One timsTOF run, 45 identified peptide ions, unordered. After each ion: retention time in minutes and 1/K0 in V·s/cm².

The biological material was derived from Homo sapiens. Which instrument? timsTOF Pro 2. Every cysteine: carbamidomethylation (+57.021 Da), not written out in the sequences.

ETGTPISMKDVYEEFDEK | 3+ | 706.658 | 74.7 min | 0.915
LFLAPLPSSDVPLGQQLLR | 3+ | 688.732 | 99.7 min | 0.917
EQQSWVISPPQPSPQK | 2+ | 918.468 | 62.6 min | 1.152
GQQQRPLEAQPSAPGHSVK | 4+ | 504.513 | 28.2 min | 0.851
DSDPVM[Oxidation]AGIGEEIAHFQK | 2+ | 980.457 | 73.1 min | 1.218
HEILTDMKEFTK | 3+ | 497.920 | 54.3 min | 0.844
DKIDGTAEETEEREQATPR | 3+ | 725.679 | 35.7 min | 0.999
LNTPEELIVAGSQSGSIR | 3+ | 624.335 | 73.5 min | 0.947
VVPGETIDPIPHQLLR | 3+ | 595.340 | 72.7 min | 0.904
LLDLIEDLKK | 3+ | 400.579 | 73.7 min | 0.763
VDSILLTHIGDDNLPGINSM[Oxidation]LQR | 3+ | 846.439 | 83.7 min | 0.994
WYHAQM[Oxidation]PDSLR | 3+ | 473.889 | 41.1 min | 0.851
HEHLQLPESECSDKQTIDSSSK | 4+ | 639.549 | 38.6 min | 0.951
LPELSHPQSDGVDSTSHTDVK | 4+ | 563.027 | 44.0 min | 0.923
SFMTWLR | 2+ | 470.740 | 74.6 min | 0.840
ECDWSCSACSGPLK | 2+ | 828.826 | 52.8 min | 1.060
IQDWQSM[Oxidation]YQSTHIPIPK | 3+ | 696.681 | 65.9 min | 0.970
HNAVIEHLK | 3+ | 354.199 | 27.0 min | 0.722
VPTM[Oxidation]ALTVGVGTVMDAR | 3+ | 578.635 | 75.0 min | 0.925
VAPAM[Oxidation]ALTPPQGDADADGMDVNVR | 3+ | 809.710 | 67.3 min | 1.046
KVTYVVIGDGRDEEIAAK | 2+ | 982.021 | 51.4 min | 1.246
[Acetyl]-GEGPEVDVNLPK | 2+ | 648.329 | 69.1 min | 1.016
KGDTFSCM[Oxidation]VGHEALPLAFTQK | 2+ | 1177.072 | 66.2 min | 1.291
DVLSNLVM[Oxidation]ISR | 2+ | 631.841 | 83.6 min | 0.946
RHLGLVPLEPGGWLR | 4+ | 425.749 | 73.7 min | 0.815
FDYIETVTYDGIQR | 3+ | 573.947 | 75.4 min | 0.886
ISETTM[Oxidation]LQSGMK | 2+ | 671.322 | 42.1 min | 0.980
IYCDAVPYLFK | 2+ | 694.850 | 78.5 min | 1.005
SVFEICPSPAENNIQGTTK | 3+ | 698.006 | 66.4 min | 0.895
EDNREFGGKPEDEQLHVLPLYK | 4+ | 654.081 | 62.5 min | 0.972
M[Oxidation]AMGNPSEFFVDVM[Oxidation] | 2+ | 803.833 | 84.8 min | 1.062
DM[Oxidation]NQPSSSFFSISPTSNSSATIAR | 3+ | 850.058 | 77.2 min | 0.988
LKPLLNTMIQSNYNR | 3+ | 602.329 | 62.7 min | 0.862
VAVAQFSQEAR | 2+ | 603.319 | 45.9 min | 0.918
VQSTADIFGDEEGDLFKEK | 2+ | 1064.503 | 75.0 min | 1.257
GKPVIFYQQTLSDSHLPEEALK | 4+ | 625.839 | 70.7 min | 0.961
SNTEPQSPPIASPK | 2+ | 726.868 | 40.2 min | 1.004
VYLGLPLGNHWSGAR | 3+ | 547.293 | 72.9 min | 0.842
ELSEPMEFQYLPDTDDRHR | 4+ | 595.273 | 68.2 min | 0.862
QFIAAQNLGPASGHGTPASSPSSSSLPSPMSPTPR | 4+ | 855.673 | 69.4 min | 1.092
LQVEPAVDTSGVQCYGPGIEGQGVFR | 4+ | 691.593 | 80.1 min | 1.011
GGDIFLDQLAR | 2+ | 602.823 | 74.8 min | 0.917
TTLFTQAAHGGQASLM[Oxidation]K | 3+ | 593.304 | 48.8 min | 0.921
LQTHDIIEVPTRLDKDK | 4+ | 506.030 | 55.2 min | 0.805
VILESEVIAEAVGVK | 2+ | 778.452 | 85.4 min | 1.132